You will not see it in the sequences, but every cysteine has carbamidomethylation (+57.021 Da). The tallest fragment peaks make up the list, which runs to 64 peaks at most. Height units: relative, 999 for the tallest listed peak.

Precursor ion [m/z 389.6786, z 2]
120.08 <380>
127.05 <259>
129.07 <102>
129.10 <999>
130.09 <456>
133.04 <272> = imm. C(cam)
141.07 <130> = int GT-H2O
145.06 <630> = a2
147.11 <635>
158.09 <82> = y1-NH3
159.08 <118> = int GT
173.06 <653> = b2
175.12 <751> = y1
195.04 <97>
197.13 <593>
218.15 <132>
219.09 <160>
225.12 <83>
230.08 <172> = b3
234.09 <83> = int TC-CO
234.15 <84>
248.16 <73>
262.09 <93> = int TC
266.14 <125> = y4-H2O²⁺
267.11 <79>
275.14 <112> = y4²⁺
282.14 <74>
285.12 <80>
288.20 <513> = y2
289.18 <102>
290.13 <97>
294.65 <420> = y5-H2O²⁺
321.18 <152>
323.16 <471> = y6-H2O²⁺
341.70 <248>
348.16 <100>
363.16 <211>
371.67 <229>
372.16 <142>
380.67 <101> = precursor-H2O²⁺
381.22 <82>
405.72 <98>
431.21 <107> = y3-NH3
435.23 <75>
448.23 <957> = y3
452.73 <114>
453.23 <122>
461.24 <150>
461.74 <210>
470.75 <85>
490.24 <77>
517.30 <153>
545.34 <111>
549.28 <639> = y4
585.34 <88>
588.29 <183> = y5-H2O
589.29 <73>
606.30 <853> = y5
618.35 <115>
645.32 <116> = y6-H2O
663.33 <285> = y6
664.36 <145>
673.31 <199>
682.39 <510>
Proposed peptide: N[Deamidated]GGTCIR - very strong, 99%
Modified residues: deamidation on N1; Elemental formula: C29H51N11O12S; Calculated monoisotopic mass: 777.3439 Da; Precursor mass error: -1.7 ppm; Intensity explained: 50%; Backbone bonds with an ion: 6 of 6; Neutral mass: 777.343 Da; Order not shown by the fragments: none

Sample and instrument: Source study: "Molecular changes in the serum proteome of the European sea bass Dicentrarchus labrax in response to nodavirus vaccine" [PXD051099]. Sample: Dicentrarchus labrax. Sample details: material: blood serum. Proteins were subjected to digestion with trypsin. MS instrument: Orbitrap Exploris 480.